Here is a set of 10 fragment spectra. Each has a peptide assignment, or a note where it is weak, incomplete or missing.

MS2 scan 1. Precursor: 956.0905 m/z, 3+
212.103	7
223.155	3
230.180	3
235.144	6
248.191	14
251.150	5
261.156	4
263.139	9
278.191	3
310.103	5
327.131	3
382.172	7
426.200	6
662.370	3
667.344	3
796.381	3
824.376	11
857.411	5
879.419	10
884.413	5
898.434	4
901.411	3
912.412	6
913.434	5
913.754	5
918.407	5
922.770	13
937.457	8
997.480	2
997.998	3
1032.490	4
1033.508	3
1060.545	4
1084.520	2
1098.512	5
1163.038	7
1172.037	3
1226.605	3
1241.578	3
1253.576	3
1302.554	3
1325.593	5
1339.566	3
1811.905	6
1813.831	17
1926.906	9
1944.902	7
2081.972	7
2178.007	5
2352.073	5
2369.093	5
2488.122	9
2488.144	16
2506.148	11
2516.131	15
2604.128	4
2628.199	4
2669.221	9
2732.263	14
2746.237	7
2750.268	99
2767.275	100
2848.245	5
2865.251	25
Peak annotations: a2 = 235.14 | y3 = 261.16 | b2 = 263.14 | b3 = 426.20 | a6 = 796.38 | b6 = 824.38 | b7 = 937.46 | y11 = 1033.51 | y21-H3PO4 2+ = 1098.51 | y22-H3PO4 2+ = 1172.04 | y23-H3PO4 2+ = 1253.58 | y23 2+ = 1302.55 | y19-H3PO4 = 1944.90 | y20-H3PO4 = 2081.97 | y23-H3PO4 = 2506.15 | y23 = 2604.13 | y24-H3PO4 = 2669.22
Likeliest peptide: VYYFNHITNAS[+79.9663]QWERPSGNSSSGGK, 0.40 / VYYFNHIT[+79.9663]NASQWERPSGNSSSGGK, 0.10 / VYYFNHITNASQWERPSGNS[+79.9663]SSGGK, 0.10 / VYYFNHITNASQWERPSGNSSS[+79.9663]GGK, 0.10
Positional isomers that this scan does not fully resolve.

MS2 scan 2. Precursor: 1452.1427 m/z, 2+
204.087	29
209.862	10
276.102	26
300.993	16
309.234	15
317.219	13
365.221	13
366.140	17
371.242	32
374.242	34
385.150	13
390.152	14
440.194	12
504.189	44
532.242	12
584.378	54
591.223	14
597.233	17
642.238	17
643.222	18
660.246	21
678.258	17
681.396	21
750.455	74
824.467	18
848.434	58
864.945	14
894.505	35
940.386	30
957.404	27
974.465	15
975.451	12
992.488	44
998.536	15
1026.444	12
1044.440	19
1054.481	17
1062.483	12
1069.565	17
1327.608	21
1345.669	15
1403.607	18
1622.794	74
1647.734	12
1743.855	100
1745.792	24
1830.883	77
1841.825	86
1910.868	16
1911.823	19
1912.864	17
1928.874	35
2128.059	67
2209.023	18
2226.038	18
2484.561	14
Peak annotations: b2 = 276.10 | y3 = 317.22 | y4 = 374.24 | b3 = 390.15 | b4-CH4SO = 440.19 | b4 = 504.19 | y6 = 584.38 | b5 = 591.22 | b6-H2O = 660.25 | b6 = 678.26 | y8-H3PO4 = 750.46 | y8 = 848.43 | y10-H3PO4 = 894.51 | b9-H2O = 957.40 | y10-H2O = 974.47 | y10-NH3 = 975.45 | y10 = 992.49 | b10-H2O = 1044.44 | y18-H3PO4 = 1743.86 | y19-H3PO4 = 1830.88 | y18 = 1841.83 | y19-H2O = 1910.87 | b18 = 1911.82 | y19 = 1928.87 | y22-H3PO4 = 2128.06 | y22-NH3 = 2209.02 | y22 = 2226.04
Likeliest peptide: M[+15.9949]QNNSSPSISPNTSFTSDGSPS[+79.9663]PLGGIK, 0.90
Mass error: +0.6 ppm

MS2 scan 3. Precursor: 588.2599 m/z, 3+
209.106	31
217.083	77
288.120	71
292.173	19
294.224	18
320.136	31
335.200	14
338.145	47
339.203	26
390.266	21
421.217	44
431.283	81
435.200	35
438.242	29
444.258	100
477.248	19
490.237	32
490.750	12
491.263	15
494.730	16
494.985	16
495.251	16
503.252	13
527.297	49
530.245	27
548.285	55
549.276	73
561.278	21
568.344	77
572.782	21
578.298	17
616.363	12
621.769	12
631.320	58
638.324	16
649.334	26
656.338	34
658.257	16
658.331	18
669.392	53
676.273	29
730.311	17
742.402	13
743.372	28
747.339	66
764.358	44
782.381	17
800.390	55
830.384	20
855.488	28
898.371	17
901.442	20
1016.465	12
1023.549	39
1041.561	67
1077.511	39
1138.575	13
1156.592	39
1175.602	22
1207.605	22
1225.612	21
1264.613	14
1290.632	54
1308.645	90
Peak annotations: b2 = 209.11 | b3-H2O = 320.14 | b3 = 338.15 | b4 = 435.20 | y4 = 444.26 | y5-H3PO4 = 527.30 | b5 = 548.29 | b6-H2O = 631.32 | b6 = 649.33 | y6-H3PO4 = 656.34 | y7-H3PO4 = 743.37 | b7 = 764.36 | y8-H3PO4 = 800.39 | y8 = 898.37 | y9-H3PO4 = 901.44 | y10-H3PO4 = 1016.47
Likeliest peptide: HAEPLTDTGSET[+79.9663]PTAR, 0.95
Mass error: +0.5 ppm

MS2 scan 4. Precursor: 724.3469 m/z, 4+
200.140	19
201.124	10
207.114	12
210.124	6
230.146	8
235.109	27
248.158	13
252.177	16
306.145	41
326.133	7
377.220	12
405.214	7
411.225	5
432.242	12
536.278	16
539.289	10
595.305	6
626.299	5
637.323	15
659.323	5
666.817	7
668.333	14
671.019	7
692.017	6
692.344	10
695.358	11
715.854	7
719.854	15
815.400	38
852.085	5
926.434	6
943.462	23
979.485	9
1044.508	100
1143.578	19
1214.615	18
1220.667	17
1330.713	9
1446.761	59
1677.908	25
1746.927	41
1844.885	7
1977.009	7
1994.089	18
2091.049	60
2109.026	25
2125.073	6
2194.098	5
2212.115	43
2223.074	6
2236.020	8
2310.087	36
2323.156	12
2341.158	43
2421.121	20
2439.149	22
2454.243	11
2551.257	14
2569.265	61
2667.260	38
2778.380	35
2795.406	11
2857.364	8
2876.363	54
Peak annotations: a2 = 200.14 | b2-H2O = 210.12 | y2-H2O = 230.15 | y2 = 248.16 | b3-NH3 = 326.13 | y4 = 432.24 | y5 = 595.31 | p-H2O 4+ = 719.85 | y11 = 1220.67 | y13 = 1446.76 | y18 = 2109.03 | y19-H3PO4 = 2125.07 | y20-H3PO4 = 2212.12 | y19 = 2223.07 | y20 = 2310.09 | y21-H3PO4 = 2341.16 | y21-H2O = 2421.12 | y21 = 2439.15 | y22-H3PO4 = 2454.24 | y23-H3PO4 = 2569.27 | y23 = 2667.26
Likeliest peptide: QVDLESNPQNRS[+79.9663]PESRPSVVYPSTK, 0.85 / QVDLES[+79.9663]NPQNRSPESRPSVVYPSTK, 0.05
Positional isomers that this scan does not fully resolve.
Mass error: -0.8 ppm

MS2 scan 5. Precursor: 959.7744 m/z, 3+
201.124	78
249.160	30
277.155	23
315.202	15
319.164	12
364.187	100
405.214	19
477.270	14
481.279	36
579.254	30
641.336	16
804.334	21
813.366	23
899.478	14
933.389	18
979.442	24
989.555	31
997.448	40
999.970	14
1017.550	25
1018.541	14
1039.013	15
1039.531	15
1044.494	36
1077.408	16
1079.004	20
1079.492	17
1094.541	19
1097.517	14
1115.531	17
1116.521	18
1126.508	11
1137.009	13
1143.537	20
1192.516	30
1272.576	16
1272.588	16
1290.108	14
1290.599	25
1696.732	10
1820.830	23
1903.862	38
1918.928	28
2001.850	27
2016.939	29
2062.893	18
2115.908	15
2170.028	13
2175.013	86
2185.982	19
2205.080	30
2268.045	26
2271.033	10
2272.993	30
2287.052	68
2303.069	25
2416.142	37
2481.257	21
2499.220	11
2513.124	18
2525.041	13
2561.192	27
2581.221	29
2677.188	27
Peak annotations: b2 = 201.12 | internal YL-CO = 249.16 | internal YL = 277.16 | y3 = 315.20 | b3 = 364.19 | internal YLQ = 405.21 | b4 = 477.27 | y5-H3PO4 = 481.28 | y5 = 579.25 | y7 = 813.37 | y9-H3PO4 = 979.44 | y20-H3PO4 2+ = 1044.49 | y9 = 1077.41 | y10-H3PO4 = 1126.51 | y21 2+ = 1137.01 | y22-NH3 2+ = 1192.52 | y24-H3PO4 2+ = 1290.11 | y24-H3PO4 2+ 13C = 1290.60 | y18-H3PO4 = 1903.86 | y18 = 2001.85 | y19-H3PO4 = 2016.94 | y21-H3PO4 = 2175.01 | y20 = 2185.98 | y21 = 2272.99 | y22-H3PO4 = 2303.07 | y23-H3PO4 = 2416.14 | y24 = 2677.19
Likeliest peptide: TVYLQSALSSSTSAEKFPS[+79.9663]PHPS[+79.9663]PAK, 0.40 / TVYLQSALSSSTS[+79.9663]AEKFPSPHPS[+79.9663]PAK, 0.15 / TVYLQSALSSS[+79.9663]TSAEKFPSPHPS[+79.9663]PAK, 0.15 / TVYLQSALSSST[+79.9663]SAEKFPSPHPS[+79.9663]PAK, 0.10
Positional isomers that this scan does not fully resolve.

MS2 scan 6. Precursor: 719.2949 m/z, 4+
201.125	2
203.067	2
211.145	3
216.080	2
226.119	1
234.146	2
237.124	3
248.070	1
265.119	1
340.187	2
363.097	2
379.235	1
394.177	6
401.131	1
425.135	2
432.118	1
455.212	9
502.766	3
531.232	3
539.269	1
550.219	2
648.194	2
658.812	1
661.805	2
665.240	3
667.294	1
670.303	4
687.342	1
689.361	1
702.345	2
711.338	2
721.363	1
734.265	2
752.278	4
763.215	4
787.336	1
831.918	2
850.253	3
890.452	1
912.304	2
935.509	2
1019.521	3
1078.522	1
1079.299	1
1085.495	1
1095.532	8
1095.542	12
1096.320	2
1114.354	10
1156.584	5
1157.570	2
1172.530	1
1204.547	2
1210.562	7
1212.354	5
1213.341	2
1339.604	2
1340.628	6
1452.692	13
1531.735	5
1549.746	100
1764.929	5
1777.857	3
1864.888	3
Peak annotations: internal DS = 203.07 | internal IP = 211.15 | y2 = 234.15 | a2 = 237.12 | internal SC[+57.0215] = 248.07 | b2 = 265.12 | internal PLE = 340.19 | internal DSC[+57.0215] = 363.10 | y3 = 394.18 | b3 = 432.12 | internal PLED = 455.21 | y4 = 531.23 | y9-H2O 2+ = 539.27 | b5-H3PO4 = 550.22 | b5 = 648.19 | b6-H3PO4 = 665.24 | internal PLEDPD = 667.29 | y11 2+ = 670.30 | b7-H3PO4 = 752.28 | b6 = 763.22 | y14 2+ = 831.92 | b7 = 850.25 | b8-H3PO4 = 912.30 | y9-NH3 = 1078.52 | b9-H2O = 1079.30 | y9 = 1095.53 | b10-H3PO4 = 1114.35 | y10 = 1210.56 | b10 = 1212.35 | y11 = 1339.60 | y12 = 1452.69 | y13-H2O = 1531.74 | y13 = 1549.75 | y15 = 1777.86 | y16 = 1864.89
Likeliest peptide: TYS[+79.9663]DTDSC[+57.0215]SDIPLEDPDRPVHC[+57.0215]SK, 0.80 / T[+79.9663]YSDTDSC[+57.0215]SDIPLEDPDRPVHC[+57.0215]SK, 0.15 / TYSDT[+79.9663]DSC[+57.0215]SDIPLEDPDRPVHC[+57.0215]SK, 0.05
Positional isomers that this scan does not fully resolve.

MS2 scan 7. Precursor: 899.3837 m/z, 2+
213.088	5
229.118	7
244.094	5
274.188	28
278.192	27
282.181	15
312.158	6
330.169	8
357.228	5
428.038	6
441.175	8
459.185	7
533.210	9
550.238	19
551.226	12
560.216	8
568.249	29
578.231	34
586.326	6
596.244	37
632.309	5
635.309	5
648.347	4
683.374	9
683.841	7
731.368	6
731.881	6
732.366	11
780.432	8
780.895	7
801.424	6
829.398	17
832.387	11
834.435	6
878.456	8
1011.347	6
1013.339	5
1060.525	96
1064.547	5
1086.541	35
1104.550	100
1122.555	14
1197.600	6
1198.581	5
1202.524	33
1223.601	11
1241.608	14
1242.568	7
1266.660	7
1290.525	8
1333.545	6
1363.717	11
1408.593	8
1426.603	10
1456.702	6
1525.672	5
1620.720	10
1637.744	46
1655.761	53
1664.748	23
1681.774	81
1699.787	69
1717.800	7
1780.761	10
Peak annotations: b2 = 244.09 | y2 = 274.19 | y3-H3PO4 = 357.23 | b4-H2O = 441.18 | b4 = 459.19 | internal HPEW = 550.24 | a5 = 568.25 | b5-H2O = 578.23 | b5 = 596.24 | y7-H3PO4 = 878.46 | y9-H3PO4 = 1104.55 | y9 = 1202.52 | y10-H3PO4 = 1241.61 | b12-H3PO4 = 1426.60 | y12-H3PO4 = 1456.70 | b13-H3PO4 = 1525.67
Likeliest peptide: ENNTHPEWSFTT[+79.9663]VR, 0.70 / ENNTHPEWS[+79.9663]FTTVR, 0.20 / ENNTHPEWSFT[+79.9663]TVR, 0.05
Positional isomers that this scan does not fully resolve.

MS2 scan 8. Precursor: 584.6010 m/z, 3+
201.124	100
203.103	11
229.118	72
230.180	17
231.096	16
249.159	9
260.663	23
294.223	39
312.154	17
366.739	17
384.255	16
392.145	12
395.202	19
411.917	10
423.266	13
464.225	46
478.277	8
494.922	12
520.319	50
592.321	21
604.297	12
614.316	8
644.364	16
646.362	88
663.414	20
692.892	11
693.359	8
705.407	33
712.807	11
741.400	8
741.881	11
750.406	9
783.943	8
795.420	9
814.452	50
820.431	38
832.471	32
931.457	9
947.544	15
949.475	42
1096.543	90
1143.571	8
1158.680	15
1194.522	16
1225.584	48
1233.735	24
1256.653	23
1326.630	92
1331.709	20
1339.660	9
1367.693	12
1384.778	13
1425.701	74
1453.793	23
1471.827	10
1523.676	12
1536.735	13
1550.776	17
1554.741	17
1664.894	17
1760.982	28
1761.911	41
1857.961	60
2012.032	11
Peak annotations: a2 = 201.12 | internal TE-CO = 203.10 | b2 = 229.12 | internal TE = 231.10 | internal FED = 392.15 | y3 = 395.20 | y4-H3PO4 = 464.23 | y5-H3PO4 = 592.32 | y6-H3PO4 = 705.41 | y11 2+ = 712.81 | y7-H3PO4 = 820.43 | y8-H3PO4 = 949.48 | y9-H3PO4 = 1096.54 | y9 = 1194.52 | y10-H3PO4 = 1225.58 | y11-H3PO4 = 1326.63 | y12-H3PO4 = 1425.70 | y12 = 1523.68 | y13-H3PO4 = 1554.74
Likeliest peptide: VEVTEFEDIKS[+79.9663]GYR, 0.99
Mass error: -0.2 ppm

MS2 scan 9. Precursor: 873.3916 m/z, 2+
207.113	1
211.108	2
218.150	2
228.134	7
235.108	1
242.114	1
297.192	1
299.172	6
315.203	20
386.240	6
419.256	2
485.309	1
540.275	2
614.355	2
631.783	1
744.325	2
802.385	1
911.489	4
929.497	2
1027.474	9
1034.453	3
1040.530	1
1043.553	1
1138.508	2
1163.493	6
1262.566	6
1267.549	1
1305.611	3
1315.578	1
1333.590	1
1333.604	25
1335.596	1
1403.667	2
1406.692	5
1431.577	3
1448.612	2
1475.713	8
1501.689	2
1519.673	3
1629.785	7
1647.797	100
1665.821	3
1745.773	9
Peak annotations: y2 = 218.15 | b3-H3PO4 = 242.11 | y3-H2O = 297.19 | y3 = 315.20 | y4 = 386.24 | y5 = 485.31 | y6 = 614.36 | b12-H3PO4 2+ = 631.78 | b10-H3PO4 = 1034.45 | y10 = 1043.55 | b11-H3PO4 = 1163.49 | b12-H3PO4 = 1262.57 | b13-H3PO4 = 1333.60 | y13 = 1406.69 | b13 = 1431.58 | y14-H3PO4 = 1475.71 | b15-H3PO4 = 1501.69 | p = 1745.77
Likeliest peptide: TAS[+79.9663]FSESRADEVAPAK, 0.65 / T[+79.9663]ASFSESRADEVAPAK, 0.35
Positional isomers that this scan does not fully resolve.

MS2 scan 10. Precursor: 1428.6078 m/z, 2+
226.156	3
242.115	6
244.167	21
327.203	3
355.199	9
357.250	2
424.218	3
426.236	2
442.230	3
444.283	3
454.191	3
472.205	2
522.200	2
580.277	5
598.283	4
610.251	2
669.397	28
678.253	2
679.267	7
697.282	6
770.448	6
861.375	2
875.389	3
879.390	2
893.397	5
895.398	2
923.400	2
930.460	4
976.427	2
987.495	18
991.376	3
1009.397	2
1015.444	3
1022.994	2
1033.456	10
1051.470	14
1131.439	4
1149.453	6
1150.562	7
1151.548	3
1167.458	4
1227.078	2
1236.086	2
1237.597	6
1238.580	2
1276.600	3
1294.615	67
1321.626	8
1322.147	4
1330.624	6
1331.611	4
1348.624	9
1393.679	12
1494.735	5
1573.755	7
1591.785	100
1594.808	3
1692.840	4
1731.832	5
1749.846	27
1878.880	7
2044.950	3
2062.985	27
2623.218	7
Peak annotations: y2-H2O = 226.16 | b3-H3PO4 = 242.12 | y2 = 244.17 | b4-H3PO4 = 355.20 | y3 = 357.25 | internal PQSL = 426.24 | b5-H3PO4 = 442.23 | y4 = 444.28 | internal PSEGT = 472.21 | b5-H2O = 522.20 | y6 = 669.40 | y7 = 770.45 | y9 = 987.50 | b10-H3PO4 = 1009.40 | y20-H2O 2+ = 1022.99 | y10 = 1150.56 | b12-H3PO4 = 1167.46 | y11 = 1237.60 | y12-H2O = 1276.60 | y12 = 1294.62 | y13 = 1393.68 | y14 = 1494.74 | y15-H2O = 1573.76 | y15 = 1591.79 | y16 = 1692.84 | y17-H2O = 1731.83 | y17 = 1749.85 | y18 = 1878.88 | y20-H2O = 2044.95 | y20 = 2062.99
Likeliest peptide: TAS[+79.9663]ISSS[+79.9663]PSEGTPTVGSYGC[+57.0215]TPQSLPK, 0.45 / TASIS[+79.9663]SS[+79.9663]PSEGTPTVGSYGC[+57.0215]TPQSLPK, 0.15 / T[+79.9663]ASISSS[+79.9663]PSEGTPTVGSYGC[+57.0215]TPQSLPK, 0.15 / TAS[+79.9663]ISS[+79.9663]SPSEGTPTVGSYGC[+57.0215]TPQSLPK, 0.10
Positional isomers that this scan does not fully resolve.

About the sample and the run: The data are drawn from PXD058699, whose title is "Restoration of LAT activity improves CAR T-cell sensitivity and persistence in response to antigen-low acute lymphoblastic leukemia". The origin of the sample is Homo sapiens. Protease: trypsin. The experiment used Q Exactive HF-X as its mass spectrometer. The peak lists were processed by MaxQuant, which moves fragments of known charge to their 1+ m/z.